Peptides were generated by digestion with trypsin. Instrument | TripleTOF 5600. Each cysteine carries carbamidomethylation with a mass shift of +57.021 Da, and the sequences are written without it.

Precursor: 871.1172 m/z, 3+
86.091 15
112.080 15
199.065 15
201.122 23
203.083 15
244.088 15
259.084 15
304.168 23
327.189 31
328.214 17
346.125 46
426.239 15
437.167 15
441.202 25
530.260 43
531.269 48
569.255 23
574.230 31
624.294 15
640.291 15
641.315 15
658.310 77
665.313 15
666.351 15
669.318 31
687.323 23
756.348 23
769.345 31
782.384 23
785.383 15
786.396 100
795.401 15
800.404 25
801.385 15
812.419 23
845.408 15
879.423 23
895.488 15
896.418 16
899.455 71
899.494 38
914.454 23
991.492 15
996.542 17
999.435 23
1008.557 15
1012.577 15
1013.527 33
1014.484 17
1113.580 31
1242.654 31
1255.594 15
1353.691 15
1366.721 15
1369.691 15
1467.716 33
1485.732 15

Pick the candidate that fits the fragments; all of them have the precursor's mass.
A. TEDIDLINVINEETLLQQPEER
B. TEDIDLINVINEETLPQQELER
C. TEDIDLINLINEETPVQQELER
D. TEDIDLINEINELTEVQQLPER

A, peptide TEDIDLINVINEETLLQQPEER. Matches among the b and y ions: 13 for A, 11 for B, 5 for C and 5 for D.

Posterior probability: 99%
What each peak is:
- y5, 658.310
- y7, 899.455
- b3, 346.125
- y4, 530.260
- b9, 1013.527
- y12-H2O, 1467.716
- y6-NH3, 769.345
- y10, 1242.654
- b5, 574.230
- b6-H2O, 669.318
- y9, 1113.580
- b4-H2O, 441.202
- b7, 800.404
- b6, 687.323
- b7-H2O, 782.384
- b8, 914.454
- b8-H2O, 896.418
- y11-H2O, 1353.691
- b12, 1369.691
- y12, 1485.732